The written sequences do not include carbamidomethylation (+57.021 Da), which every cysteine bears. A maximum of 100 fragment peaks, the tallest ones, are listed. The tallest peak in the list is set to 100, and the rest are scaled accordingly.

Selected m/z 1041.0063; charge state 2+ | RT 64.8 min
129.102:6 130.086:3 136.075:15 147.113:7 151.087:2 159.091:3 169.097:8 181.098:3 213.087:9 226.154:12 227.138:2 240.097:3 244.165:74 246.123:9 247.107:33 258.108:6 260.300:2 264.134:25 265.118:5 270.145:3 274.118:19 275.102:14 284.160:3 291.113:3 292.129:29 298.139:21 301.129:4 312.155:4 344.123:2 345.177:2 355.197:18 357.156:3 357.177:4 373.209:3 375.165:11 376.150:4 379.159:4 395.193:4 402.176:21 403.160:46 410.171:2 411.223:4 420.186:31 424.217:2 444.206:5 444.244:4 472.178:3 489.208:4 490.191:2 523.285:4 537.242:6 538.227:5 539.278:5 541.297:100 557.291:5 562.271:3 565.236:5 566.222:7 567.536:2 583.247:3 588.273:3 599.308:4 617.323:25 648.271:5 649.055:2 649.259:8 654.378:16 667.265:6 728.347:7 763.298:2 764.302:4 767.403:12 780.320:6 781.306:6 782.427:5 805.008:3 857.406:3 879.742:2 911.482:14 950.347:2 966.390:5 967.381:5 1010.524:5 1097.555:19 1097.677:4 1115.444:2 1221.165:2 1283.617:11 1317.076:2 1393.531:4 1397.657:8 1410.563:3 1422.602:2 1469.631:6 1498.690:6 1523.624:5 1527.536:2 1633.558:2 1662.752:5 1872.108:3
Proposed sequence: QYQYTNWSVEQLPAEPK [confident]
Formula: C95H137N23O30
Theoretical neutral mass: 2079.9902 Da
Mass error: +3.8 ppm
Explained intensity: 67%
Source protein: Receptor-type tyrosine-protein phosphatase C (PTPRC, P08575)
Order not fixed by the main ion series: Q1-Y2, T5-V9, E10-Q11
Matched peaks: {"y5": 541.297, "y2": 244.165, "b3-NH3": 403.160, "int. YT-H2O": 247.107, "b3": 420.186, "b2": 292.129, "a2": 264.134, "b3-H2O": 402.176, "int. PAE": 298.139, "b2-H2O": 274.118, "y3-H2O": 355.197, "y6": 654.378, "Imm-Y": 136.075, "y8": 911.482, "b2-NH3": 275.102, "y2-H2O": 226.154, "int. PA": 169.097, "y1": 147.113, "b4-NH3": 566.222, "int. EQ": 258.108, "y1-H2O": 129.102, "b6-NH3": 781.306, "b5-NH3": 667.265, "int. YT": 265.118, "b4-H2O": 565.236, "int. SVEQ": 444.206, "int. VEQ": 357.177, "int. LPAE": 411.223, "int. YTN": 379.159, "int. TNWS": 489.208, "int. NW": 301.129, "y5-H2O": 523.285, "y4": 444.244, "int. PAEP": 395.193, "Imm-W": 159.091, "b4": 583.247, "y3": 373.209, "int. EQ-H2O": 240.097, "y1-NH3": 130.086, "y2-NH3": 227.138}

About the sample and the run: Organism: Homo sapiens. Recorded for this sample: clinical group: histologically normal; time: adult; material: CD8+ T cells; extract: basic reversed-phase peptide fractionation; method: basic reversed-phase fractionation, LTQ Orbitrap Elite; fraction: 11. Precursor fragmentation: HCD.